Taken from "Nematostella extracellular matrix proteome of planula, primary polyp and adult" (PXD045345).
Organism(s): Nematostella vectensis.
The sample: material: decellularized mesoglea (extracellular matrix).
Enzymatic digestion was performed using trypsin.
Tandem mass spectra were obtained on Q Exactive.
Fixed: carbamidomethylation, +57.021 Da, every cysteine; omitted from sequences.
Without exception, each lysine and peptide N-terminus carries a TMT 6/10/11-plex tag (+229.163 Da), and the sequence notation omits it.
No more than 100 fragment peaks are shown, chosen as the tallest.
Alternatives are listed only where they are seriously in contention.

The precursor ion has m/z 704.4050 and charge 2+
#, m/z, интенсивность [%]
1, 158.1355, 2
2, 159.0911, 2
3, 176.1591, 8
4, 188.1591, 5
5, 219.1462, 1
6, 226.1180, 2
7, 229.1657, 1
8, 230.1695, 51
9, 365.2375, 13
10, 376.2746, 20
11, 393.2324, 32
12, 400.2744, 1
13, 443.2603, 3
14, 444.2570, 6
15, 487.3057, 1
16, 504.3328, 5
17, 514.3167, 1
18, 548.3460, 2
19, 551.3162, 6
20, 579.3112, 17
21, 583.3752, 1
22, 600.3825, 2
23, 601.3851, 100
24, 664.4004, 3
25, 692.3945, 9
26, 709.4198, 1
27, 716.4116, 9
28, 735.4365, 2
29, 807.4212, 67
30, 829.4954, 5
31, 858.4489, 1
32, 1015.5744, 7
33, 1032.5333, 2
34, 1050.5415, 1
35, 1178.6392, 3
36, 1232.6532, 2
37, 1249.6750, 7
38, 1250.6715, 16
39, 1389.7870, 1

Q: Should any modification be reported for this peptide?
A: Nope.

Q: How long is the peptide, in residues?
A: The peptide is 7 residues long.

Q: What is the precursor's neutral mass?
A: In daltons, 1406.795, from (m/z − 1.00728) × 2.

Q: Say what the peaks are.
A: 159.0911 imm(W); 226.1180 internal-PQ; 230.1695 tag ion; 365.2375 a1+; 376.2746 y1+; 393.2324 b1+; 487.3057 y2-NH3+; 504.3328 y2+; 551.3162 a2+; 579.3112 b2+; 583.3752 y3-H2O+; 601.3851 y3+; 664.4004 a3+; 692.3945 b3+; 716.4116 y4+; 807.4212 b4+; 829.4954 y5+; 1015.5744 y6+; 1032.5333 b6+

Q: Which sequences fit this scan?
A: YWLDPQK
Assignment confidence: confident, 99%

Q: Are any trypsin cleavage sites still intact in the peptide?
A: No site was missed.

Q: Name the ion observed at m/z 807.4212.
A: Assignment for m/z 807.4212: b4+, i.e. the first 4 residues (YWLD), charge 1+.

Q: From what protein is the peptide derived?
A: FERM domain-containing protein (NEMVEDRAFT_v1g21807, A7SJJ3), residues 37 to 43.

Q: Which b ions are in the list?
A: b1, b2, b3, b4 and b6.